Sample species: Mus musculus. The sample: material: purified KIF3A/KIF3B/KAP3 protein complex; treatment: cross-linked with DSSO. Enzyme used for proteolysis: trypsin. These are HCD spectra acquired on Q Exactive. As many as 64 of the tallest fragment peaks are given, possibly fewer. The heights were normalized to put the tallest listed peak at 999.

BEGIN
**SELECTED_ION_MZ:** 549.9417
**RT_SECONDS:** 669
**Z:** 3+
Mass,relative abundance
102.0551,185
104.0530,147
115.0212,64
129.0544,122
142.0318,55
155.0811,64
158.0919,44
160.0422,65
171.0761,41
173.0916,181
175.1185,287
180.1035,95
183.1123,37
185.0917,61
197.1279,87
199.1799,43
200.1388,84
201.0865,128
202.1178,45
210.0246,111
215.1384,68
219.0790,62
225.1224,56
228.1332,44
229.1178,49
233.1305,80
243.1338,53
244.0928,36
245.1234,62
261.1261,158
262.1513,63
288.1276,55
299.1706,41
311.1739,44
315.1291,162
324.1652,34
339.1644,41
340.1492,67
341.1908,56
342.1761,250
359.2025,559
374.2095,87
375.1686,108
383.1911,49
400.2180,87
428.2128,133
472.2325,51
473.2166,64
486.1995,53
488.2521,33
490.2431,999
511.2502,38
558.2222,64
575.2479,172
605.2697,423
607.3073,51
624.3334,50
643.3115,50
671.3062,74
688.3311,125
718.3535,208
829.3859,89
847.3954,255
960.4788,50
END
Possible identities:
* AENIM[Oxidation]LLELDMPSR, probability 0.99
Mods: oxidation on M5; Formula: C69H118N18O24S2; Monoisotopic mass: 1646.8008 Da; Mass error: +1.5 ppm; Bonds covered: 12 of 13; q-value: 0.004; Neutral mass: 1646.803 Da; Order not shown by the fragments: A1-E2
Ion assignments: 490.2431 = y4 | 359.2025 = y3 | 605.2697 = y5 | 175.1185 = y1 | 847.3954 = y7 | 342.1761 = y3-NH3 | 718.3535 = y6 | 102.0551 = imm. E | 173.0916 = a2 | 575.2479 = b5 | 315.1291 = b3 | 261.1261 = int IM[Oxidation] | 104.0530 = imm. M | 428.2128 = b4 | 201.0865 = b2 | 688.3311 = b6 | 375.1686 = int NIM[Oxidation] | 180.1035 = y3^2+ | 829.3859 = y7-H2O | 400.2180 = a4 | 374.2095 = int IM[Oxidation]L | 200.1388 = int NI-CO | 233.1305 = int IM[Oxidation]-CO | 671.3062 = b6-NH3 | 215.1384 = int LE-CO | 473.2166 = y4-NH3 | 558.2222 = b5-NH3 | 262.1513 = y2 | 245.1234 = y2-NH3 | 185.0917 = int PS | 225.1224 = int LE-H2O | 341.1908 = y3-H2O | 243.1338 = int LE | 472.2325 = y4-H2O | 960.4788 = y8 | 624.3334 = b6-CH4SO | 229.1178 = int LD | 158.0919 = y1-NH3 | 228.1332 = int NI | 511.2502 = b5-CH4SO | 244.0928 = int EN | 488.2521 = int NIM[Oxidation]L